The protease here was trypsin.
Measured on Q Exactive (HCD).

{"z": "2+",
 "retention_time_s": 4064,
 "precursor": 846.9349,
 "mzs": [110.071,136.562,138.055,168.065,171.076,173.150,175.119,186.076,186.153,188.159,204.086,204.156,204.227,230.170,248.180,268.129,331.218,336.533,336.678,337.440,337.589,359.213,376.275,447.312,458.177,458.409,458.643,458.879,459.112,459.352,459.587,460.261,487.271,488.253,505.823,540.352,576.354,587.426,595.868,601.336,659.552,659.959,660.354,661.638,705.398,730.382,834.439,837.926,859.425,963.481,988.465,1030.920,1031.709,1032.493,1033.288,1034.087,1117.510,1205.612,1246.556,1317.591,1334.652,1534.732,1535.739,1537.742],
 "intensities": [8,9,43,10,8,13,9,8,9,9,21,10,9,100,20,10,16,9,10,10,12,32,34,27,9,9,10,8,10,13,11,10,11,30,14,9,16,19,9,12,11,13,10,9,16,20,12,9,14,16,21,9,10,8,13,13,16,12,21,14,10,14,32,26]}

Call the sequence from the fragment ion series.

For precursor m/z 846.9349 and charge 2+: neutral mass 1691.855 Da.

y ladder, starting at 19.018 for water plus a proton, read from the C-terminus:
y1 376.275: +357.257 = K(+229.16)
y2 447.312: +71.037 = A
y3 576.354: +129.042 = E
y4 705.398: +129.044 = E
y5 834.439: +129.041 = E
y6 963.481: +129.042 = E
y8 1205.612: +242.131 = a gap that may be E + L/I (this step gives no order)
y9 1334.652: +129.040 = tentatively E
Going from the last y ion to the whole peptide (MH+): 358.21 = E with the terminal +229.16

b series, read from the N-terminus, starting from a proton (1.007):
b1 359.213: +358.206 = E with the terminal +229.16
b2 488.253: +129.040 = tentatively E
b3 601.336: +113.083 = L/I
b4 730.382: +129.046 = E
b5 859.425: +129.043 = E
b6 988.465: +129.040 = E
b7 1117.510: +129.045 = E
b8 1246.556: +129.046 = E
b9 1317.591: +71.035 = A
What is left from the last b ion to MH+ less water: 357.26 = K(+229.16)

Sequence with mass gaps: (+229.16)-E<129.040>LEEEEEAK(+229.16). Each L may be isoleucine.

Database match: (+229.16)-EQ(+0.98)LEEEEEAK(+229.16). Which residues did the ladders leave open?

Gap 129.040 -> Q(+0.98) (129.043)
Calculated mass 1691.851 Da; observed 1691.855 Da.

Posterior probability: 99%
Fragment annotation: 376.275 [y1 +K(+229.16)]; 447.312 [y2 +A]; 576.354 [y3 +E]; 705.398 [y4 +E]; 834.439 [y5 +E]; 963.481 [y6 +E]; 1205.612 [y8 +LE]; 1334.652 [y9 +Q(+0.98)]; 359.213 [b1 +(+229.16)-E]; 488.253 [b2 +Q(+0.98)]; 601.336 [b3 +L]; 730.382 [b4 +E]; 859.425 [b5 +E]; 988.465 [b6 +E]; 1117.510 [b7 +E]; 1246.556 [b8 +E]; 1317.591 [b9 +A]; 331.218 [a1]; 460.261 [a2]; 837.926 [precursor-H2O(2+)]; 230.170 [cleaved tag]